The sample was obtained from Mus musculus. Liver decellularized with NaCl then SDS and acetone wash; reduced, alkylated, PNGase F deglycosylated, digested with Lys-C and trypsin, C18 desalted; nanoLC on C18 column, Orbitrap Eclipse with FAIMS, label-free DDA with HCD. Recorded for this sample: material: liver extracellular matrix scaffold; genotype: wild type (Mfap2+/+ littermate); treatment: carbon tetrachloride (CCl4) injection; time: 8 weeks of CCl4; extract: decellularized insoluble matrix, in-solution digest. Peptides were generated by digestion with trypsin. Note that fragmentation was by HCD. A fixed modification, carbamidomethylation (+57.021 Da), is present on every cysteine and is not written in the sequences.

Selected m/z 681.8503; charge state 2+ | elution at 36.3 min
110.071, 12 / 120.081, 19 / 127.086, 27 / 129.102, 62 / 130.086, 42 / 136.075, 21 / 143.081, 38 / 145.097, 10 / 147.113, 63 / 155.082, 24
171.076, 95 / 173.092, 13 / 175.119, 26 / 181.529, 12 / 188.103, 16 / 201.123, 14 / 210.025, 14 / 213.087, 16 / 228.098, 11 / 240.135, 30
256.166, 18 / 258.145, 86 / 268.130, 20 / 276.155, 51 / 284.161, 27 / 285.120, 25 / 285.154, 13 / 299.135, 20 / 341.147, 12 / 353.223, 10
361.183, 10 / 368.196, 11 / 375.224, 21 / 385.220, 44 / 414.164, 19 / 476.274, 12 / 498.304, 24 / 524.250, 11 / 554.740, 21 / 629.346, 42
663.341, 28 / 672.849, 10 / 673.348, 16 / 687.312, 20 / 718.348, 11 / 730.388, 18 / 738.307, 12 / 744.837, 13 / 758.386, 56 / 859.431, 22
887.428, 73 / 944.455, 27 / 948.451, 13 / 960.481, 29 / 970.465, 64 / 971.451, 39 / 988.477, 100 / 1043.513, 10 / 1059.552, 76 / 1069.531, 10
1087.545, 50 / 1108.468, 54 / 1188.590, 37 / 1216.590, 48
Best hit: RLDIMEETVEK
Assignment confidence: 99%
Chemical formula: C57H99N15O21S
Monoisotopic mass: 1361.6861 Da
Mass error: -0.0 ppm
Backbone bonds with an ion: 8 of 10
What each peak is:
110.071, 12 none / 120.081, 19 none / 127.086, 27 none / 129.102, 62 y1-H2O / 130.086, 42 y1-NH3 / 136.075, 21 none / 143.081, 38 none / 145.097, 10 none / 147.113, 63 y1 / 155.082, 24 none
171.076, 95 none / 173.092, 13 none / 175.119, 26 none / 181.529, 12 none / 188.103, 16 none / 201.123, 14 internal TV / 210.025, 14 none / 213.087, 16 none / 228.098, 11 none / 240.135, 30 none
256.166, 18 none / 258.145, 86 y2-H2O / 268.130, 20 none / 276.155, 51 y2 / 284.161, 27 none / 285.120, 25 none / 285.154, 13 none / 299.135, 20 none / 341.147, 12 none / 353.223, 10 none
361.183, 10 none / 368.196, 11 b3-NH3 / 375.224, 21 y3 / 385.220, 44 b3 / 414.164, 19 none / 476.274, 12 y4 / 498.304, 24 b4 / 524.250, 11 none / 554.740, 21 none / 629.346, 42 b5
663.341, 28 none / 672.849, 10 parent-H2O++ / 673.348, 16 parent-H2O++ isotope / 687.312, 20 none / 718.348, 11 none / 730.388, 18 a6 / 738.307, 12 none / 744.837, 13 none / 758.386, 56 b6 / 859.431, 22 a7
887.428, 73 b7 / 944.455, 27 none / 948.451, 13 none / 960.481, 29 a8 / 970.465, 64 b8-H2O / 971.451, 39 b8-NH3 / 988.477, 100 b8 / 1043.513, 10 none / 1059.552, 76 a9 / 1069.531, 10 b9-H2O
1087.545, 50 b9 / 1108.468, 54 none / 1188.590, 37 y10-H2O / 1216.590, 48 b10